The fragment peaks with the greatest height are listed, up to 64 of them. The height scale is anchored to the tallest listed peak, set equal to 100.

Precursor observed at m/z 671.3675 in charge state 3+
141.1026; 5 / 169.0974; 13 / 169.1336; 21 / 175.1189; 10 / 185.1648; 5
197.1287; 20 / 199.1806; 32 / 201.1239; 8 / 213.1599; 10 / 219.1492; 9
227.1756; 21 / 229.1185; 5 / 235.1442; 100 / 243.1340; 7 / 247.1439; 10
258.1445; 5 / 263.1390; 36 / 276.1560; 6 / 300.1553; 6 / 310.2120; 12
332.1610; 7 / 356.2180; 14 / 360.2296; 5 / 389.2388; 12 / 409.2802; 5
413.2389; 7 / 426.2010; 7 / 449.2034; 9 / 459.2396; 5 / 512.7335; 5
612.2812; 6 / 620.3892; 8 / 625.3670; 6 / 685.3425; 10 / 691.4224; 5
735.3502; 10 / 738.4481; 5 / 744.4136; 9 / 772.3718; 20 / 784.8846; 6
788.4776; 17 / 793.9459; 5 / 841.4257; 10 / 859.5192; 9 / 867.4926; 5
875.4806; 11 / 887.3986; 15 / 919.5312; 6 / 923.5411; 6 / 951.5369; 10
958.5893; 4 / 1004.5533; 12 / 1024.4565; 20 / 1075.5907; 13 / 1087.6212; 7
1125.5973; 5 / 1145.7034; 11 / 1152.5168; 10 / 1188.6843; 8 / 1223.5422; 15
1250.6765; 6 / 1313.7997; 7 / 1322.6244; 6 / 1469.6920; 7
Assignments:
235.1442 a2
258.1445 y2-H2O
263.1390 b2
276.1560 y2
300.1553 int. ADI
389.2388 y3
413.2389 int. ADIL
426.2010 b3
449.2034 int. YVAD
625.3670 y5
738.4481 y6
744.4136 y13++
793.9459 y14++
867.4926 y7
875.4806 y15++
1004.5533 y8
1075.5907 y9
1188.6843 y10
Proposed peptides:
  YVYVADILAHEIHVLEK (confidence 99%)
Chemical formula: C95H146N22O26
Theoretical neutral mass: 2011.0779 Da
Precursor error: +1.4 ppm
Matched intensity: 36%
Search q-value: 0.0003
Species: Rattus norvegicus
Precursor neutral mass: 2011.081 Da
Stretches of unproven order: Y1-V2, A5-I7, H13-V14, E16-K17

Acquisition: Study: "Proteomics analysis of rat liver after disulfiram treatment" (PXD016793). The sample analysed here came from Rattus norvegicus. Sample conditions: strain: Sprague-Dawley; material: liver; treatment: none (standard diet alone); dose: 0 mg/kg body weight; medium: standard diet; time: 12 weeks. The digesting enzyme was trypsin. Mass spectrometer Q Exactive, fragmentation HCD.